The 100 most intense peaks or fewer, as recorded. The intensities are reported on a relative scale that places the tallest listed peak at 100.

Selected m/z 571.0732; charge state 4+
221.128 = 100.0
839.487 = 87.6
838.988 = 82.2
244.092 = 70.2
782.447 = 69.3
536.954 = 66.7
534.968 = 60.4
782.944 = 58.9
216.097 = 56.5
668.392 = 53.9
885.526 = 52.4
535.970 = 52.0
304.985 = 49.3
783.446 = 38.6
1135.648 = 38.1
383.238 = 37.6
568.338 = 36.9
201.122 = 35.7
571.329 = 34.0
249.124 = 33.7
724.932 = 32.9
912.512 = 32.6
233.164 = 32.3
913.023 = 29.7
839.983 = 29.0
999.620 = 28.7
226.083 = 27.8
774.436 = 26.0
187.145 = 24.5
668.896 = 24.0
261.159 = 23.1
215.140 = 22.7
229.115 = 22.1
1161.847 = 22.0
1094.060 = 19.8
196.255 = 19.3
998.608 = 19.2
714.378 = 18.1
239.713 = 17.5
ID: NELTFLDLTVHLIQNLNRK
Probability: 0.99
Runners-up: none
Modifications: none
Share of listed intensity explained: 61%
Backbone bonds with an ion: 9 of 18
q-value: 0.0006
Matched peaks: 885.526: y7, 998.608: y8, 1135.648: y9, 568.338: y9^2, 668.392: y11^2, 724.932: y12^2, 782.447: y13^2, 838.988: y14^2, 912.512: y15^2, 244.092: b2, 226.083: b2-H2O, 216.097: a2, 187.145: int. LT-CO, 201.122: int. TV, 215.140: int. LT, 229.115: int. LD, 233.164: int. FL-CO, 261.159: int. FL, 668.896: y11^2 M+1, 782.944: y13^2 M+1, 783.446: y13^2 M+2, 839.487: y14^2 M+1, 839.983: y14^2 M+2

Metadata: Cleaved with trypsin. Note that the data were acquired on Q Exactive HF-X with HCD fragmentation.